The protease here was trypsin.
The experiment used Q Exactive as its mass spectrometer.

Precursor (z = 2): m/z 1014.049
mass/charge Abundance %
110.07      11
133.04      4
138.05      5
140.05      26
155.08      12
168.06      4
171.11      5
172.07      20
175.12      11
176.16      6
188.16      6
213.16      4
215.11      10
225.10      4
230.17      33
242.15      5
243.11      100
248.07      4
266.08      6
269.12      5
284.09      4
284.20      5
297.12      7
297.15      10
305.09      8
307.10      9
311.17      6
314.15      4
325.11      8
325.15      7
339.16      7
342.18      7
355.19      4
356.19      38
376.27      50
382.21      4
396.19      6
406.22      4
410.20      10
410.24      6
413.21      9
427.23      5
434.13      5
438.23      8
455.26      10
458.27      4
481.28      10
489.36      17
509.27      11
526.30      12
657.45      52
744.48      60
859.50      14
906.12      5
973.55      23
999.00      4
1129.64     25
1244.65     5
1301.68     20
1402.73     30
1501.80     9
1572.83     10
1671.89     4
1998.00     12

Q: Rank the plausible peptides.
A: NGAIVAVTGDGVNDSPALK[+229.1629]
Certainty: secure

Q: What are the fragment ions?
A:
376.27,y1
489.36,y2
657.45,y4
744.48,y5
859.50,y6
973.55,y7
1129.64,y9
1301.68,y11
1402.73,y12
1501.80,y13
1572.83,y14
1671.89,y15
172.07,b2
243.11,b3
356.19,b4
455.26,b5
526.30,b6
225.10,b3-H2O
339.16,b4-NH3
438.23,b5-NH3
509.27,b6-NH3
215.11,a3
171.11,internal VA
213.16,internal IV
242.15,internal GAI
284.20,internal AIV
230.17,tag ion

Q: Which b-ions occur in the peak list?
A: b2, b3, b4, b5 and b6.

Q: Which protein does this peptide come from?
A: Sodium/potassium-transporting ATPase subunit alpha (NEMVEDRAFT_v1g245490, A7SII2), residues 744 to 762.

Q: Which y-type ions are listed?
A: y1, y2, y4, y5, y6, y7, y9, y11, y12, y13, y14 and y15.

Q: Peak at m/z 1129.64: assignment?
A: The ion y9 gives the peak at m/z 1129.64; it corresponds to the last 9 residues (GVNDSPALK), charge 1+.